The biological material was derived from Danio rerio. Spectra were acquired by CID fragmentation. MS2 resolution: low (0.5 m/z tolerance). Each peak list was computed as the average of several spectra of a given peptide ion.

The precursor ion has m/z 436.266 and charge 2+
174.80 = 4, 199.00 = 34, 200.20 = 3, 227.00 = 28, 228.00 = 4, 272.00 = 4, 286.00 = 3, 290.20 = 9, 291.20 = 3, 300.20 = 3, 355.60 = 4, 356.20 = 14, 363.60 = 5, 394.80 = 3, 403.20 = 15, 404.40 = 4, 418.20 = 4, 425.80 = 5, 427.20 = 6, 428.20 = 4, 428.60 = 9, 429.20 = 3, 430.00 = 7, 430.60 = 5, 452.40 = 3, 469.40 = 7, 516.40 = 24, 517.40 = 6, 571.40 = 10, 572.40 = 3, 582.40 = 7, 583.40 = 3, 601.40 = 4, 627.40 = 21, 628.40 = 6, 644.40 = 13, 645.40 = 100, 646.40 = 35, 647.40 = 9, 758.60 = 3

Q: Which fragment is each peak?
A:
290.20  y2+ +DR
403.20  y3+ +L
516.40  y4+ +L
645.40  y5+ +E
758.60  y6+ +L
227.00  b2+ +LL
356.20  b3+ +E
469.40  b4+ +L
582.40  b5+ +L
627.40  y5-H2O+
199.00  a2+
404.40  y3+ 13C
517.40  y4+ 13C
583.40  b5+ 13C
646.40  y5+ 13C

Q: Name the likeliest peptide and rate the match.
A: LLELLDR 0.99

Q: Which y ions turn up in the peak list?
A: y2, y3, y4, y5 and y6.

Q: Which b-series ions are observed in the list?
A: b2, b3, b4 and b5.

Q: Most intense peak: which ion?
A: The peak at m/z 645.40 is assigned to y5+, which represents the last 5 residues (ELLDR), charge 1+.

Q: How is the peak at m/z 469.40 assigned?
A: The signal at m/z 469.40 corresponds to b4+, namely the first 4 residues (LLEL), charge 1+.